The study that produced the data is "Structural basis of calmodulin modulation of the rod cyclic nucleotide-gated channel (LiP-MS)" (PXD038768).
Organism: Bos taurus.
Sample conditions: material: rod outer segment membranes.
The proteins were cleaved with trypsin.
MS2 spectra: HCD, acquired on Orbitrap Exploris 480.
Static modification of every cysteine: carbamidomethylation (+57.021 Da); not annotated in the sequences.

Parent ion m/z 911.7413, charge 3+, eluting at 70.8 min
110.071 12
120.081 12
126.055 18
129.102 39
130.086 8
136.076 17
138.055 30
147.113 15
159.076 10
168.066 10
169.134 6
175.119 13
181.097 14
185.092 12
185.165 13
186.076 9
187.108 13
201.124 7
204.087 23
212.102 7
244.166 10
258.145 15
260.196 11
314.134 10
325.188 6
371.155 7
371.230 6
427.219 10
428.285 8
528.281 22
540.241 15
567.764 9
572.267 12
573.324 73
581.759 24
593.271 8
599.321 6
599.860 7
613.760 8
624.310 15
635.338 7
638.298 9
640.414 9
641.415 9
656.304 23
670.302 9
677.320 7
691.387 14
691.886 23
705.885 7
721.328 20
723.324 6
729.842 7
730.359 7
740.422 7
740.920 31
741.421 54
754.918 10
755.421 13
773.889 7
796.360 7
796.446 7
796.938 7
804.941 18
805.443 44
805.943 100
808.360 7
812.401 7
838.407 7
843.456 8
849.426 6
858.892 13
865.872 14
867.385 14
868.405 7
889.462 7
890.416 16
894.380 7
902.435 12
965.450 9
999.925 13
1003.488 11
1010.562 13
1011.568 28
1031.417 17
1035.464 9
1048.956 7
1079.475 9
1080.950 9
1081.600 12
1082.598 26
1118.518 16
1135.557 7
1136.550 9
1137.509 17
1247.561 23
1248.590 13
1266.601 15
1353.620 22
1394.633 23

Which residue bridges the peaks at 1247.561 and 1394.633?
The distance between the peaks is 147.072, which fits the residue mass of phenylalanine (F), 147.068.

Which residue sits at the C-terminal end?
K, lysine.

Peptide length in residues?
The peptide is 23 residues long.

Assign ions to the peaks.
120.081 -> immonium F; 129.102 -> y1-H2O; 130.086 -> y1-NH3; 136.076 -> immonium Y; 147.113 -> y1; 260.196 -> y2; 314.134 -> int(PSE); 371.230 -> y3-H2O; 427.219 -> int(PSEL); 540.241 -> b9++; 573.324 -> y5; 593.271 -> b5; 613.760 -> b10++; 670.302 -> b11++; 721.328 -> b6; 808.360 -> b13++; 843.456 -> y8; 849.426 -> b7; 865.872 -> b14++; 890.416 -> precursor-CH4SO+++; 1003.488 -> y9; 1031.417 -> b17++; 1079.475 -> b9; 1080.950 -> b18++; 1118.518 -> y10; 1247.561 -> y11; 1394.633 -> y12

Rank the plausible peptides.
{"YRDSAQKDDM(ox)IFEDCGNVPSELK": "99%"}